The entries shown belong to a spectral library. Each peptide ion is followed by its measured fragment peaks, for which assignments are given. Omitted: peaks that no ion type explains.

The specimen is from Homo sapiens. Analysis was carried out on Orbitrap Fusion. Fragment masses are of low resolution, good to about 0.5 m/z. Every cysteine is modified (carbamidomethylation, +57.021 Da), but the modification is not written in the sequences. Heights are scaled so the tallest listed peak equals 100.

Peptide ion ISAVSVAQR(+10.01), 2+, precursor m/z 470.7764
picco 173.08 int. 34 = a_2+
picco 183.10 int. 45 = b_2-H2O+
picco 185.12 int. 31 = y_1+
picco 201.10 int. 22 = b_2+
picco 244.13 int. 8 = a_3+
picco 254.13 int. 40 = b_3-H2O+
picco 272.15 int. 10 = b_3+
picco 295.15 int. 10 = y_2-H2O+
picco 313.18 int. 12 = y_2+
picco 366.16 int. 13 = y_3-H2O+
picco 384.16 int. 20 = y_3+
picco 483.22 int. 27 = y_4+
picco 570.31 int. 100 = y_5+
picco 571.26 int. 27 = y_5+ 13C
picco 669.34 int. 42 = y_6+
picco 670.35 int. 13 = y_6+ 13C
picco 740.39 int. 62 = y_7+
picco 741.42 int. 22 = y_7+ 13C
picco 809.36 int. 8 = y_8-H2O+
picco 827.45 int. 84 = y_8+
picco 828.37 int. 34 = y_8+ 13C
Est. probability: 99%

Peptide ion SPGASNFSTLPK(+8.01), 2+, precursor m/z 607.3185
picco 120.17 int. 40 = imm. F
picco 137.13 int. 62 = y_1-H2O+
picco 155.08 int. 41 = y_1+
picco 157.12 int. 59 = a_2+
picco 185.14 int. 52 = b_2+
picco 214.20 int. 19 = a_3+
picco 224.14 int. 12 = b_3-H2O+
picco 234.16 int. 26 = y_2-H2O+
picco 242.14 int. 43 = b_3+
picco 252.16 int. 100 = y_2+
picco 285.15 int. 17 = a_4+
picco 313.16 int. 23 = b_4+
picco 348.22 int. 32 = y_3-NH3+
picco 365.26 int. 18 = y_3+
picco 466.25 int. 12 = y_4+
picco 553.35 int. 15 = y_5+
picco 564.07 int. 53 = y_11++
picco 700.37 int. 14 = y_6+
picco 814.44 int. 11 = y_7+
picco 901.50 int. 28 = y_8+
picco 902.43 int. 13 = y_8+ 13C
picco 934.43 int. 23 = a_10+
picco 972.51 int. 14 = y_9+
picco 1029.57 int. 39 = y_10+
picco 1030.54 int. 27 = y_10+ 13C
Est. probability: 99%

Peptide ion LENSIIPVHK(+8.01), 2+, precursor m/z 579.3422
picco 110.13 int. 32 = imm. H
picco 137.14 int. 38 = y_1-H2O+
picco 155.12 int. 85 = y_1+
picco 215.17 int. 76 = a_2+
picco 243.13 int. 44 = b_2+
picco 274.18 int. 21 = y_2-H2O+
picco 292.21 int. 52 = y_2+
picco 426.20 int. 15 = b_4-H2O+
picco 470.25 int. 26 = y_4-H2O+
picco 488.33 int. 100 = y_4+
picco 489.31 int. 26 = y_4+ 13C
picco 601.39 int. 36 = y_5+
picco 602.40 int. 15 = y_5+ 13C
picco 714.53 int. 16 = y_6+
picco 915.58 int. 26 = y_8+
picco 916.54 int. 16 = y_8+ 13C
picco 1044.56 int. 15 = y_9+
Est. probability: 99%

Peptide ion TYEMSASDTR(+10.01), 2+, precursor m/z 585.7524
picco 136.06 int. 15 = imm. Y
picco 185.13 int. 10 = y_1+
picco 237.11 int. 100 = a_2+
picco 265.13 int. 23 = b_2+
picco 286.17 int. 43 = y_2+
picco 394.16 int. 10 = b_3+
picco 488.25 int. 8 = y_4+
picco 541.30 int. 8 = y_5-H2O+
picco 559.30 int. 9 = y_5+
picco 646.29 int. 27 = y_6+
picco 777.39 int. 36 = y_7+
picco 778.32 int. 11 = y_7+ 13C
picco 888.38 int. 8 = y_8-H2O+
picco 906.44 int. 43 = y_8+
picco 907.44 int. 24 = y_8+ 13C
Est. probability: 99%

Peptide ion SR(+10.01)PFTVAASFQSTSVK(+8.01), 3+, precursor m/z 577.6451
picco 155.06 int. 24 = y_1+
picco 237.11 int. 19 = b_2-NH3+ or y_2-NH3+
picco 254.16 int. 32 = y_2+ or b_2+
picco 334.16 int. 11 = b_3-NH3+
picco 341.28 int. 34 = y_3+
picco 349.78 int. 13 = b_6++
picco 385.34 int. 21 = b_7++
picco 442.28 int. 26 = y_4+
picco 498.24 int. 16 = b_4+
picco 529.34 int. 56 = y_5+
picco 530.34 int. 17 = y_5+ 13C
picco 581.30 int. 61 = b_5-H2O+
picco 582.37 int. 19 = b_5-H2O+ 13C
picco 599.36 int. 78 = b_5+
picco 600.40 int. 24 = b_5+ 13C
picco 639.40 int. 16 = y_6-H2O+
picco 657.43 int. 56 = y_6+
picco 658.43 int. 13 = y_6+ 13C
picco 698.40 int. 100 = b_6+
picco 699.39 int. 36 = b_6+ 13C
picco 769.44 int. 63 = b_7+
picco 770.43 int. 25 = b_7+ 13C
picco 804.44 int. 45 = y_7+
picco 805.42 int. 18 = y_7+ 13C
picco 840.47 int. 25 = b_8+
picco 891.48 int. 60 = y_8+
picco 892.48 int. 21 = y_8+ 13C
picco 909.47 int. 31 = b_9-H2O+
picco 910.49 int. 14 = b_9-H2O+ 13C
picco 927.46 int. 22 = b_9+
picco 962.49 int. 33 = y_9+
picco 963.51 int. 22 = y_9+ 13C
picco 1033.55 int. 17 = y_10+
picco 1034.54 int. 12 = y_10+ 13C
Est. probability: 99%

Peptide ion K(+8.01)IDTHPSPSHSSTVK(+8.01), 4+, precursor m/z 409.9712
picco 137.08 int. 100 = y_1-H2O+
picco 155.09 int. 43 = y_1+
picco 254.12 int. 14 = y_2+
picco 355.17 int. 26 = y_3+
picco 365.27 int. 13 = b_3+
picco 377.29 int. 15 = y_7++
picco 425.64 int. 17 = y_8++
picco 442.32 int. 17 = y_4+
picco 469.35 int. 23 = y_9++
picco 529.30 int. 24 = y_5+
picco 585.26 int. 13 = b_5-H2O+
picco 603.30 int. 9 = b_5+
picco 666.37 int. 13 = y_6+
picco 753.34 int. 11 = y_7+
picco 850.41 int. 17 = y_8+
picco 937.48 int. 11 = y_9+
Est. probability: 99%